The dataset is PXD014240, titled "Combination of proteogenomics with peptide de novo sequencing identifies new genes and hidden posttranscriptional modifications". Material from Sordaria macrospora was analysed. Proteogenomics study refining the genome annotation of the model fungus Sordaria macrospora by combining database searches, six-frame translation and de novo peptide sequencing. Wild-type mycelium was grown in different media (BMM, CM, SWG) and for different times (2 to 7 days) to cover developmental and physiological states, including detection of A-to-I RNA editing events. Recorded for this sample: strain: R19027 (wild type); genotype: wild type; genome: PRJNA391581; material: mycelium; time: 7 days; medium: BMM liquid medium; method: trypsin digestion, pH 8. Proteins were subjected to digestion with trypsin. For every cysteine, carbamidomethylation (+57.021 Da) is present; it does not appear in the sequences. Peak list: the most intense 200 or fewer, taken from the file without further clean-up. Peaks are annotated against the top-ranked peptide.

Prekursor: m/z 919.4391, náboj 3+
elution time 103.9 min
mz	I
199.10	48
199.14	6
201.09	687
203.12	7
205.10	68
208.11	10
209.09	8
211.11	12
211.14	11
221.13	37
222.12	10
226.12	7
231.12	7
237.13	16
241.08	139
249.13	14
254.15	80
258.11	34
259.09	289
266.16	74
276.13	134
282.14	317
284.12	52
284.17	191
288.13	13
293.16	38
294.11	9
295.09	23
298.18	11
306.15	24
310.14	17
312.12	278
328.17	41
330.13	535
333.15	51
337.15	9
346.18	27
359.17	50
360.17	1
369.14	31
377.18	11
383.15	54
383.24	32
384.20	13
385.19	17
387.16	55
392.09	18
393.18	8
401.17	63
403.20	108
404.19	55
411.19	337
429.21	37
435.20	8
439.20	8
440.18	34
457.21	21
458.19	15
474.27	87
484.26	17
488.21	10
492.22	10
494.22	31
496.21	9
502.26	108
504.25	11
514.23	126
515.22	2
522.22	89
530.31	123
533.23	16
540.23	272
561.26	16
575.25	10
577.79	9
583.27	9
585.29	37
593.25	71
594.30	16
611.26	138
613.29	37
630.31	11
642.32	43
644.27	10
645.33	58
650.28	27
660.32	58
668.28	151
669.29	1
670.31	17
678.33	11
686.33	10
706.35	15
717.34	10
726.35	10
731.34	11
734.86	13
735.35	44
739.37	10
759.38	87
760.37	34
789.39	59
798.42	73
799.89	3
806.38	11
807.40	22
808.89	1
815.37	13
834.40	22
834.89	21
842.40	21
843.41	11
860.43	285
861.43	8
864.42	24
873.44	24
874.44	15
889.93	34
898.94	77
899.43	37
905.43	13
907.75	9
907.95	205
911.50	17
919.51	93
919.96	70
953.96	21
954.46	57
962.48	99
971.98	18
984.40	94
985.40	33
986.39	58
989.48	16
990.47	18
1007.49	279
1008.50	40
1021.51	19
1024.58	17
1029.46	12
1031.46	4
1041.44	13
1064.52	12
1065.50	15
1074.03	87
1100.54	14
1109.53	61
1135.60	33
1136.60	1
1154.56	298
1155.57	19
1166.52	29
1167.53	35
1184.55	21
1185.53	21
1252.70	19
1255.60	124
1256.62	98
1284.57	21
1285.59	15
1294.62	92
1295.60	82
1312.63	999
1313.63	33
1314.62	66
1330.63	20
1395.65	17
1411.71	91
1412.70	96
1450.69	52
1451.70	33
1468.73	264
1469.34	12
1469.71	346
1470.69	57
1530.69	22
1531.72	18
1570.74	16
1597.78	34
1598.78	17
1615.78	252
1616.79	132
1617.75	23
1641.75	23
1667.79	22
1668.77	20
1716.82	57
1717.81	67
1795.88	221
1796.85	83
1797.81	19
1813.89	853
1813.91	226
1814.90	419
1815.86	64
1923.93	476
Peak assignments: 284.17 [y(2) +HK] | 383.24 [y(3) +V] | 530.31 [y(4) +F] | 645.33 [y(5) +D] | 759.38 [y(6) +N] | 860.43 [y(7) +T] | 1007.49 [y(8) +F] | 504.25 [y(8)++] | 1154.56 [y(9) +F] | 577.79 [y(9)++] | 1255.60 [y(10) +T] | 1312.63 [y(11) +G] | 1411.71 [y(12) +V] | 706.35 [y(12)++] | 1468.73 [y(13) +G] | 734.86 [y(13)++] | 1615.78 [y(14) +F] | 1716.82 [y(15) +T] | 1813.89 [y(16) +P] | 211.11 [b(2) +[-17.0265]-QV] | 282.14 [b(3) +A] | 411.19 [b(4) +E] | 540.23 [b(5) +E] | 611.26 [b(6) +A] | 668.28 [b(7) +G] | 815.37 [b(8) +F] | 266.16 [y(2)-H2O] | 842.40 [y(7)-H2O] | 989.48 [y(8)-H2O] | 990.47 [y(8)-NH3] | 1294.62 [y(11)-H2O] | 1295.60 [y(11)-NH3] | 1450.69 [y(13)-H2O] | 726.35 [y(13)-NH3++] | 1597.78 [y(14)-H2O] | 799.89 [y(14)-NH3++] | 1795.88 [y(16)-H2O] | 1796.85 [y(16)-NH3] | 898.94 [y(16)-NH3++] | 1923.93 [y(17)-H2O] | 962.48 [y(17)-H2O++] | 1064.52 [y(19)-H2O++] | 1100.54 [y(20)-NH3++] | 1314.62 [y(24)-NH3++] | 393.18 [b(4)-H2O] | 522.22 [b(5)-H2O] | 593.25 [b(6)-H2O] | 650.28 [b(7)-H2O] | 254.15 [a(3)] | 583.27 [a(6)] | 201.09 [int. AE] | 205.10 [int. GF] | 221.13 [int. TF-CO] | 226.12 [int. QP] | 237.13 [int. VH] | 241.08 [int. EE-H2O] | 249.13 [int. TF] | 258.11 [int. EAG] | 259.09 [int. EE] | 276.13 [int. FQ] | 288.13 [int. TFG-H2O] | 306.15 [int. TFG] | 312.12 [int. AEE-H2O] | 328.17 [int. PTF-H2O] | 330.13 [int. AEE] | 333.15 [int. GFQ] | 346.18 [int. PTF] | 401.17 [int. AEEA] | 403.20 [int. PTFG] | 404.19 [int. AGFQ] | 502.26 [int. PTFGV] | 669.29 [b(7) iso1] | 843.41 [y(7)-H2O iso1] | 861.43 [y(7) iso1] | 1008.50 [y(8) iso1] | 1155.57 [y(9) iso1] | 1313.63 [y(11) iso1] | 1412.70 [y(12) iso1] | 1451.70 [y(13)-H2O iso1] | 1598.78 [y(14)-H2O iso1] | 1616.79 [y(14) iso1] | 1717.81 [y(15) iso1] | 1814.90 [y(16) iso1]
Proposed sequence: [-17.0265]-QVAEEAGFQPTFGVGTFFTNDFVHK (prob. 99%)
Modified residues: cyclisation to pyroglutamate on the N-terminus; Molecular formula: C129H178N30O38; Monoisotopic mass: 2755.2918 Da; Intensity explained: 74%; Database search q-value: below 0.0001; Organism: Sordaria macrospora; Neutral mass: 2755.295 Da